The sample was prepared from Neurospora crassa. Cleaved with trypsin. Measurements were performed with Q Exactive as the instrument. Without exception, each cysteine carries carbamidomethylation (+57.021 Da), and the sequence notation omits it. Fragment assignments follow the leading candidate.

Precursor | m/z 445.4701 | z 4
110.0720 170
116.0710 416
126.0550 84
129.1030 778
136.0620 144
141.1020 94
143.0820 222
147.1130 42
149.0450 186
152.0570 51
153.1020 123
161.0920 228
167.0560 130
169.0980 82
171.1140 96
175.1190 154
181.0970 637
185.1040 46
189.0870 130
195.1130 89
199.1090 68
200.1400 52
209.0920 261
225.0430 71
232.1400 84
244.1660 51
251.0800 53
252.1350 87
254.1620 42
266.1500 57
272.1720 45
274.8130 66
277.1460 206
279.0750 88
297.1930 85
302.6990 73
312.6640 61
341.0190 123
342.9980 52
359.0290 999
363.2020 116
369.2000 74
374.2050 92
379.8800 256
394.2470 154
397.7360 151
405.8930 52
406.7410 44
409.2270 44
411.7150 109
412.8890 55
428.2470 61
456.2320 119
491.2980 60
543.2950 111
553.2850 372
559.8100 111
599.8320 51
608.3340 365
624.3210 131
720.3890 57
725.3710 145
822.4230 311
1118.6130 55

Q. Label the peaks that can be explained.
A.
110.0720  imm(H)
161.0920  a2
175.1190  y1
185.1040  y3^2+
189.0870  b2
232.1400  y2
266.1500  PPA internal
274.8130  y8^3+
277.1460  y5^2+
297.1930  PAK internal
312.6640  y6^2+
363.2020  PPPA internal
369.2000  y3
394.2470  PPAK internal
405.8930  y12^3+
411.7150  y8^2+
456.2320  y4
491.2980  PPPAK internal
553.2850  y5
559.8100  y11^2+
608.3340  y12^2+
624.3210  y6
725.3710  y7
822.4230  y8
1118.6130  y11

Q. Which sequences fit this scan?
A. STPT(+79.97)PPPAKPTAPSHGR
Certainty: high, 90%
Other candidates: ST(+79.97)PTPPPAKPTAPSHGR, very low, 5%

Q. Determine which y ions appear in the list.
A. y1, y2, y3, y4, y5, y6, y7, y8, y11 and y12.

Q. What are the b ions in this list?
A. b2.

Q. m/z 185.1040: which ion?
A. m/z 185.1040 is y3^2+: the last 3 residues (HGR), charge 2+.

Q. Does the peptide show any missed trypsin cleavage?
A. Missed cleavages: none.